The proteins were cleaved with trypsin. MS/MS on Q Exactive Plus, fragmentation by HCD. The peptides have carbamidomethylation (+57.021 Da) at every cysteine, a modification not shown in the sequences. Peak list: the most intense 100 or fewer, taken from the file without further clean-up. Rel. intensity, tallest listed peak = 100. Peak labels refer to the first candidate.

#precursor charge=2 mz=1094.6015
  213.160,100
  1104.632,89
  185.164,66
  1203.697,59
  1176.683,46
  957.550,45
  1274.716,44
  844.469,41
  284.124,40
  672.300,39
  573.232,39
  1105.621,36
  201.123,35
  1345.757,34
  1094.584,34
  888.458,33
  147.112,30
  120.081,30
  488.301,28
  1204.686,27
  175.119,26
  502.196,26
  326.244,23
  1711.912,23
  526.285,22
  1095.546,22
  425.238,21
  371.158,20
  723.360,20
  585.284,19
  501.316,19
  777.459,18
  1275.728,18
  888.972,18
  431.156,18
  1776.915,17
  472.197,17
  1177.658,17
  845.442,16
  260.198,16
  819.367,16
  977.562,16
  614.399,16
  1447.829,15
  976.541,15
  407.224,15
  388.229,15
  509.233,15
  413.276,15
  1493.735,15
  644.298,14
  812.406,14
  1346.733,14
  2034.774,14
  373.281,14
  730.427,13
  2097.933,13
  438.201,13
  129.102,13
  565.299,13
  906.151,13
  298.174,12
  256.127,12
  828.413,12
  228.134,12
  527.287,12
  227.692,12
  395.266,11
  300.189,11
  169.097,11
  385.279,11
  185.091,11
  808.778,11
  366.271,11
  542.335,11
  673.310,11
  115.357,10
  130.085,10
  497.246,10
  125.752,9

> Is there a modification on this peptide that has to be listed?
Yes. Modification(s): oxidation on M8.

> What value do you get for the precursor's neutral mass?
The expression (m/z − 1.00728) × 2 evaluates to 2187.188 Da.

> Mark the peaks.
147.11 = y1+, 260.20 = y2+, 373.28 = y3+, 488.30 = y4+, 730.43 = y6+, 844.47 = y7+, 957.55 = y8+, 1104.63 = y9+, 1203.70 = y10+, 1274.72 = y11+, 1345.76 = y12+, 888.46 = y16++, 213.16 = b2+, 326.24 = b3+, 413.28 = b4+, 129.10 = y1-H2O+, 130.09 = y1-NH3+, 1711.91 = y16-CH4SO+, 395.27 = b4-H2O+, 185.16 = a2+, 385.28 = a4+, 169.10 = int PA, 185.09 = int SP, 201.12 = int LS, 228.13 = int IN, 256.13 = int SPA, 284.12 = int PAD, 298.17 = int LSP, 300.19 = int VLS, 371.16 = int SPAD, 431.16 = int PADM[Oxidation], 502.20 = int PADM[Oxidation]A, 573.23 = int PADM[Oxidation]AA, 120.08 = Imm-F, 1275.73 = y11+ isotope

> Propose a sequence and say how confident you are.
LVLSPADM[Oxidation]AAVFINLEDLIK
Reliability: 99%

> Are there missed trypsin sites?
No missed sites.

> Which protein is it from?
Guanine nucleotide exchange factor VAV2 (VAV2, P52735), residues 230 to 249.

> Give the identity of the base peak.
The peak at m/z 213.160 comes from b2+, that is, the first 2 residues (LV), charge 1+.